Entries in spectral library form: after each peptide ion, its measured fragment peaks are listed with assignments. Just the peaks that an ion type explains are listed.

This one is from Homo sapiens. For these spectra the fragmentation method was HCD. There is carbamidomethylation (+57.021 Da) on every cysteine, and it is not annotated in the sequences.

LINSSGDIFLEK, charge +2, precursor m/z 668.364
MZ 120.082 INT 22 imm. F;
MZ 129.103 INT 21 y1-H2O;
MZ 130.087 INT 24 y1-NH3;
MZ 147.113 INT 81 y1;
MZ 199.181 INT 999 a2;
MZ 202.083 INT 73 internal-NS;
MZ 227.176 INT 361 b2;
MZ 228.135 INT 32 internal-IN;
MZ 276.157 INT 64 y2;
MZ 286.143 INT 21 internal-GDI;
MZ 341.219 INT 126 b3;
MZ 389.245 INT 52 y3;
MZ 536.310 INT 108 y4;
MZ 649.397 INT 89 y5;
MZ 821.447 INT 226 y7;
MZ 908.474 INT 219 y8;
MZ 995.510 INT 229 y9;
MZ 1091.546 INT 63 y10-H2O;
MZ 1092.530 INT 101 y10-NH3;
MZ 1109.551 INT 733 y10
Confidence: almost certain, 99%